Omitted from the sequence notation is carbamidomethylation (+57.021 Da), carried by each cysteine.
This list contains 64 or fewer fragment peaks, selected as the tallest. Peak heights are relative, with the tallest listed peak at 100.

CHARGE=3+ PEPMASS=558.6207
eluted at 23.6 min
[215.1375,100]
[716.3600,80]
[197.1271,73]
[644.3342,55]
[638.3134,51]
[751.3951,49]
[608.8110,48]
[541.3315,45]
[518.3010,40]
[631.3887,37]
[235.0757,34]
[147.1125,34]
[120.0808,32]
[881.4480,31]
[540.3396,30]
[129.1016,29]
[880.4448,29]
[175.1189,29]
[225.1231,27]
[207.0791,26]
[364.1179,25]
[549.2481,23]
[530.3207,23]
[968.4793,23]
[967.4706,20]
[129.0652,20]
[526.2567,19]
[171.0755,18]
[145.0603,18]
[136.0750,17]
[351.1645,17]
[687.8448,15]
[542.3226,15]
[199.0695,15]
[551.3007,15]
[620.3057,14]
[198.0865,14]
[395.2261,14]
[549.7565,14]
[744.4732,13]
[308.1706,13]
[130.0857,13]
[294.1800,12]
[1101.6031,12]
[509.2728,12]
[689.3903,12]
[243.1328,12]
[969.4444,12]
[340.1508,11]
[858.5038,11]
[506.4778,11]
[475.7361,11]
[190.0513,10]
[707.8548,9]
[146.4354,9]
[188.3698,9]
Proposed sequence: EIGSADENNLITNRK - 99%
Mods: none
Molecular formula: C68H116N22O27
Calculated mass: 1672.8380 Da
Error: +1.3 ppm
Explained intensity: 39%
Bond coverage: 10 of 14
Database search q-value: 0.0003
Neutral mass: 1672.840 Da
Order not fixed by the main ion series: E1-I2, E7-N8, T12-R14
Peak annotations:
[215.1375,100] "a2"
[716.3600,80] "y13^2+"
[197.1271,73] "?"
[644.3342,55] "y11^2+"
[638.3134,51] "?"
[751.3951,49] "?"
[608.8110,48] "y10^2+"
[541.3315,45] "?"
[518.3010,40] "y4"
[631.3887,37] "y5"
[235.0757,34] "?"
[147.1125,34] "y1"
[120.0808,32] "?"
[881.4480,31] "?"
[540.3396,30] "?"
[129.1016,29] "y1-H2O"
[880.4448,29] "?"
[175.1189,29] "?"
[225.1231,27] "b2-H2O"
[207.0791,26] "?"
[364.1179,25] "?"
[549.2481,23] "?"
[530.3207,23] "?"
[968.4793,23] "?"
[967.4706,20] "?"
[129.0652,20] "?"
[526.2567,19] "?"
[171.0755,18] "?"
[145.0603,18] "?"
[136.0750,17] "?"
[351.1645,17] "?"
[687.8448,15] "y12^2+"
[542.3226,15] "?"
[199.0695,15] "?"
[551.3007,15] "y9^2+"
[620.3057,14] "?"
[198.0865,14] "?"
[395.2261,14] "?"
[549.7565,14] "?"
[744.4732,13] "y6"
[308.1706,13] "?"
[130.0857,13] "y1-NH3"
[294.1800,12] "?"
[1101.6031,12] "y9"
[509.2728,12] "?"
[689.3903,12] "?"
[243.1328,12] "b2"
[969.4444,12] "?"
[340.1508,11] "?"
[858.5038,11] "y7"
[506.4778,11] "?"
[475.7361,11] "?"
[190.0513,10] "?"
[707.8548,9] "y13-NH3^2+"
[146.4354,9] "?"
[188.3698,9] "?"

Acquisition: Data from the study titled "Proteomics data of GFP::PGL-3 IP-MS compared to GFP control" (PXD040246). The biological material was derived from Caenorhabditis elegans. Sample conditions: material: embryos; treatment: heat stress (26 °C); extract: GFP-Trap immunoprecipitation. The proteins underwent trypsin digestion. Which instrument and fragmentation? Orbitrap Exploris 480 and HCD.